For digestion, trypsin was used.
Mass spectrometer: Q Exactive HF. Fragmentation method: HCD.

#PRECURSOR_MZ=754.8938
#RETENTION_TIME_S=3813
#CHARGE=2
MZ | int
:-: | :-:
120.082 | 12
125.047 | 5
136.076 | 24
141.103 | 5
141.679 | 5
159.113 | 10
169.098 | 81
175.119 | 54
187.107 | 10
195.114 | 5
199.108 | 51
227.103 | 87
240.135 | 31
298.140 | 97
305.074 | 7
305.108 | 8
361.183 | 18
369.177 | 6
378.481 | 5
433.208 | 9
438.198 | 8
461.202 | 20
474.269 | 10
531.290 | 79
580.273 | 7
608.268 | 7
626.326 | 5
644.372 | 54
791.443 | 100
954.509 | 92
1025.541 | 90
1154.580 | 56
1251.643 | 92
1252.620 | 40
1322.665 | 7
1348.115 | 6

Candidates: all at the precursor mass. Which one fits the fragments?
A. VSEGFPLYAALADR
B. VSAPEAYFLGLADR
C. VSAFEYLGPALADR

Choice B, VSAPEAYFLGLADR. Matched b and y ion counts: 5 for A, 13 for B and 7 for C.

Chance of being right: 99%
Assignments: {"y7": 791.44, "APE internal": 298.14, "y8": 954.51, "y11": 1251.64, "y9": 1025.54, "PE internal": 227.10, "b2-18": 169.10, "y5": 531.29, "y10": 1154.58, "y6": 644.37, "y1": 175.12, "PE-28 internal": 199.11, "b3-18": 240.14, "imm(Y)": 136.08, "PEAY internal": 461.20, "y3": 361.18, "imm(F)": 120.08, "y4": 474.27, "a2": 159.11, "b2": 187.11, "y12": 1322.67, "APEA internal": 369.18, "y11^2": 626.33}